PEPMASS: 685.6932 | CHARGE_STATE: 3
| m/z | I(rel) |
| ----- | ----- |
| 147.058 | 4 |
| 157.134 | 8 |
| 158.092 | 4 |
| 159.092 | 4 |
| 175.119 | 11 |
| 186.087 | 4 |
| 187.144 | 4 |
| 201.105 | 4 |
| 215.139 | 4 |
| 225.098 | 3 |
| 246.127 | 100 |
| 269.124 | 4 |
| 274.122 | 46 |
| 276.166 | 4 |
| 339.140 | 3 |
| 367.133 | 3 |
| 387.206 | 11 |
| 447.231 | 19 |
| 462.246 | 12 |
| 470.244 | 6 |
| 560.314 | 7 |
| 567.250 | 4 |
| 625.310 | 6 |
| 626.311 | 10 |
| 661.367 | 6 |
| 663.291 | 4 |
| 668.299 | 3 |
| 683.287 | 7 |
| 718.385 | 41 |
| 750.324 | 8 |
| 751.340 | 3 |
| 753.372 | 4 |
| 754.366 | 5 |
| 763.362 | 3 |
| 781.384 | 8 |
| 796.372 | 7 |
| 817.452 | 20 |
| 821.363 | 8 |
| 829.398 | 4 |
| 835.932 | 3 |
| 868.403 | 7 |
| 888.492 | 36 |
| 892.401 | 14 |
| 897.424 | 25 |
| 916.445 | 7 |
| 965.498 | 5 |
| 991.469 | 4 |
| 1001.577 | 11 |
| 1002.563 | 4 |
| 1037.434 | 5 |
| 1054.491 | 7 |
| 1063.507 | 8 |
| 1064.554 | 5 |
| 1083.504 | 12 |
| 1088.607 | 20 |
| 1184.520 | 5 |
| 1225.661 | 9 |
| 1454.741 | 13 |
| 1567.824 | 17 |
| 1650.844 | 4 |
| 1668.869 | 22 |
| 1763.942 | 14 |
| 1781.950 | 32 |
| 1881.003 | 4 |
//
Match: [Carbamyl]-MVLTLGGDHSIAVGTIGGSAR - 85%
Modified residues: carbamylation on the N-terminus
Calculated monoisotopic mass: 2054.0579 Da
Matched intensity: 67%
Backbone bonds with an ion: 14 of 20
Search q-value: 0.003
Residues whose order the peaks leave open: M1-V2, G6-D8, G17-A20
Fragment ions:
  246.127 a2
  274.122 b2
  718.385 y8
  888.492 y10
  1781.950 y19
  1668.869 y18
  1088.607 y12
  817.452 y9
  447.231 y5
  1567.824 y17
  1763.942 y19-H2O
  1454.741 y16
  175.119 y1
  387.206 b3
  1001.577 y11
  1225.661 y13
  560.314 y6
  1054.491 b10
  661.367 y7
  470.244 b4-H2O
  215.139 internal LT
  158.092 y1-NH3
  1650.844 y18-H2O
  147.058 a1
  187.144 internal LT-CO
  225.098 internal HS
  367.133 internal GGDH

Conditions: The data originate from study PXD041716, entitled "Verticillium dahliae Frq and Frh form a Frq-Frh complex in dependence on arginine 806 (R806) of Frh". This one is from Verticillium dahliae JR2. Mycelia grown 2 days in simulated xylem medium in light; GFP-trap pull-down; chloroform-methanol extraction; trypsin digestion with RapiGest; StageTip cleanup; LC-MS/MS on Q Exactive HF (HCD); MaxQuant/Perseus label-free analysis. Experimental condition: strain: JR2; material: mycelium; medium: simulated xylem medium; time: 2 days; extract: GFP pull-down eluate. Digested with trypsin. Mass spectrometer: Q Exactive HF. Processing: isotope clusters collapsed and converted to charge 1; other peaks left as measured.